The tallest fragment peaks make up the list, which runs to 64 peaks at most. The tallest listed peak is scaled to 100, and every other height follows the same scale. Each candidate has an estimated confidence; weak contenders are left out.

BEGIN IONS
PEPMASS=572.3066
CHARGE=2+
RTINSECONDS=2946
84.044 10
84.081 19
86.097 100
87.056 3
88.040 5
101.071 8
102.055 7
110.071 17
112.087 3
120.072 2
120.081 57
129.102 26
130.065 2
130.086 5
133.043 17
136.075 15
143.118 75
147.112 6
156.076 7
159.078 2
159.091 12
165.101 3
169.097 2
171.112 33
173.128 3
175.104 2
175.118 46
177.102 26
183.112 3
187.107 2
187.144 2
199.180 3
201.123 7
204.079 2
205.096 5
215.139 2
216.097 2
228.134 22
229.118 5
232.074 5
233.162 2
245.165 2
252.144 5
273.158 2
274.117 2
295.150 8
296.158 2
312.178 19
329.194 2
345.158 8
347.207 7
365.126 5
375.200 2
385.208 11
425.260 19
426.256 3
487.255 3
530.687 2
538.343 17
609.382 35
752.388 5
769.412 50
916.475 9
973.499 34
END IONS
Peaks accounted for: y1 175.118; y2 312.178; y3 425.260; y4 538.343; y5 609.382; y6 769.412; y6^2 385.208; y7 916.475; y8 973.499; y8^2 487.255; b2 171.112; b3 228.134; b4 375.200; y2-NH3 295.150; y6-NH3 752.388; a2 143.118; a4 347.207; int. GF-CO 177.102; int. C(+57.02)A-CO 204.079; int. GF 205.096; int. C(+57.02)A 232.074; int. C(+57.02)AL 345.158; int. GFC(+57.02) 365.126; immonium L/I 86.097; immonium H 110.071; immonium R-NH3 112.087; immonium F 120.081; immonium C(cam) 133.043
First choice: GLGFC(+57.02)ALIHR
Confidence: 99%
Next best: none in contention
Mods: carbamidomethylation on C5
Formula: C51H82N16O12S
Calculated mass: 1142.6019 Da
Mass error: -2.8 ppm
Backbone bonds with an ion: 8 of 9
Measured neutral mass: 1142.599 Da
Order not fixed by the main ion series: G1-L2

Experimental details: Species sampled: Homo sapiens. Recorded for this sample: clinical group: rheumatoid arthritis; material: CD19+ B cells; treatment: tocilizumab; time: 4 months; method: LC-MS/MS Q Exactive. The method of fragmentation was HCD.